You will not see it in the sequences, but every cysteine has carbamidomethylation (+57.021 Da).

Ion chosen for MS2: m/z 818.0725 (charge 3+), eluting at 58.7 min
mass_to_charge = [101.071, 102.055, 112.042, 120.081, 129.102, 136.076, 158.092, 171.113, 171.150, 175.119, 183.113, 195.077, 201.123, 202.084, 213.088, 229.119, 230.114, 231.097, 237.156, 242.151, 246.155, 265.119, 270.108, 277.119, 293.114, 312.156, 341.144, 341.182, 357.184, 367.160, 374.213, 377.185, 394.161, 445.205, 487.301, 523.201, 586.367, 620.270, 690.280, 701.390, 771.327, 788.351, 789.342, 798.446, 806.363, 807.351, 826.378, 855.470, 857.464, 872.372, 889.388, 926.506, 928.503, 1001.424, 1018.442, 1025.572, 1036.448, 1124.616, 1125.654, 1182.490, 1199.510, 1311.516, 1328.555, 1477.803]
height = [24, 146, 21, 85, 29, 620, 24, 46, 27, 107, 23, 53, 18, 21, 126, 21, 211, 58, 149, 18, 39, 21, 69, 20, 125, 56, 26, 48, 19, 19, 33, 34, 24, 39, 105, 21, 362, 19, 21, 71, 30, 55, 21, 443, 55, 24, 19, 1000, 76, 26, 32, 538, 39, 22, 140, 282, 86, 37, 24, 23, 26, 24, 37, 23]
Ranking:
1. TQFENSVTEYEVVAGPDVLQAR (prob. 0.99)
Mods: none; Formula: C107H166N28O38; Theoretical neutral mass: 2451.1918 Da; Matched intensity: 88%; Cleavages seen: 17 of 21; Protein match: Putative sulfonate/nitrate transport systemsubstrate-binding protein (TPE_0913, S6A889); Protein positions: 46-67; Neutral mass: 2451.196 Da; Stretches of unproven order: T1-Q2, E4-N5, S6-V7, T8-E9
Labelled peaks: [(855.470, "y(8)"), (136.076, "immonium Y"), (926.506, "y(9)"), (798.446, "y(7)"), (586.367, "y(5)"), (1025.572, "y(10)"), (230.114, "b(2)"), (102.055, "immonium E"), (1018.442, "b(9)-H2O"), (213.088, "b(2)-NH3"), (293.114, "int(EY)"), (175.119, "y(1)"), (487.301, "y(4)"), (1036.448, "b(9)"), (120.081, "immonium F"), (701.390, "y(6)"), (270.108, "int(GPD)"), (231.097, "int(TE)"), (312.156, "int(PDV)"), (806.363, "b(7)"), (788.351, "b(7)-H2O"), (171.113, "int(VA)"), (246.155, "y(2)"), (1328.555, "b(11)"), (377.185, "b(3)"), (374.213, "y(3)"), (889.388, "b(8)-H2O"), (1199.510, "b(10)"), (341.144, "int(AGPD)"), (1311.516, "b(11)-NH3"), (158.092, "y(1)-NH3"), (394.161, "int(TEY)"), (101.071, "immonium Q"), (183.113, "int(VT-H2O)"), (1182.490, "b(10)-NH3"), (789.342, "b(7)-NH3"), (523.201, "int(TEYE)"), (265.119, "int(EY-CO)"), (202.084, "int(NS)"), (229.119, "int(EV)"), (690.280, "b(6)-NH3"), (277.119, "int(FE)"), (620.270, "b(5)"), (357.184, "y(3)-NH3"), (242.151, "int(LQ)"), (201.123, "int(VT)")]

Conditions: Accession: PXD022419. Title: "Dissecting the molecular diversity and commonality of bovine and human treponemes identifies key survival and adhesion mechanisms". Conditions of this sample: organism: Treponema pedis; material: cell pellet. Protease for the digest: trypsin. Mass spectrometer: Q Exactive.